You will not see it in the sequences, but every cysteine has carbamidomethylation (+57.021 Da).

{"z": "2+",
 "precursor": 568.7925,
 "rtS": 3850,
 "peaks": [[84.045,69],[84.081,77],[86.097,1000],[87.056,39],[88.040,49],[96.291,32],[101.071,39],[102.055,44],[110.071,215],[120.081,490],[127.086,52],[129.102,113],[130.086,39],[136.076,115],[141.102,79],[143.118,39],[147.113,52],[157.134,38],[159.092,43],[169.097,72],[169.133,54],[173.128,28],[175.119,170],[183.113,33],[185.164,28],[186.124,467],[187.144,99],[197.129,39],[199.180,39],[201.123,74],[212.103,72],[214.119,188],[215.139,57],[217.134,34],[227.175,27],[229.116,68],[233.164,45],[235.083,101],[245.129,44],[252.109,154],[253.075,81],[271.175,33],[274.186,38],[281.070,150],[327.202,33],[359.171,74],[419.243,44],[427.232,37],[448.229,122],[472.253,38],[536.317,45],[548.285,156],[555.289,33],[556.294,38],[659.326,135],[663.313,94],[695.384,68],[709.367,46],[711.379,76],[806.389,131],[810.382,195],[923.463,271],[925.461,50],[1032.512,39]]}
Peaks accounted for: immonium E-18 (84.045) | immonium L/I (86.097) | a1 (87.056) | immonium D (88.040) | immonium E (102.055) | immonium F (120.081) | y1 (175.119) | a2 (186.124) | b2 (214.119) | y2-17 (271.175) | b3 (327.202) | y3 (419.243) | y4 (548.285) | y5 (663.313) | y6 (810.382) | y7 (923.463)
Matches:
1. NVLFDEMLR (99%)
Calculated monoisotopic mass: 1135.5696 Da
Error: +0.8 ppm
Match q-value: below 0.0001

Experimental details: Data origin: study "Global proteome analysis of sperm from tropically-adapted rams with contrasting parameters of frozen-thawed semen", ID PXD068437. organism=Ovis aries. Label-free shotgun proteomics of sperm from tropically adapted hair rams classified as high or low semen freezability based on the loss of post-thaw motility. Each ram contributed two pooled sperm samples, from odd- and even-numbered collection days, each run in technical duplicate. The aim was to find proteins linked to sperm cryotolerance. The sample: strain: hair sheep. Proteins were proteolysed with trypsin. Mass spectrometer: Q Exactive Plus.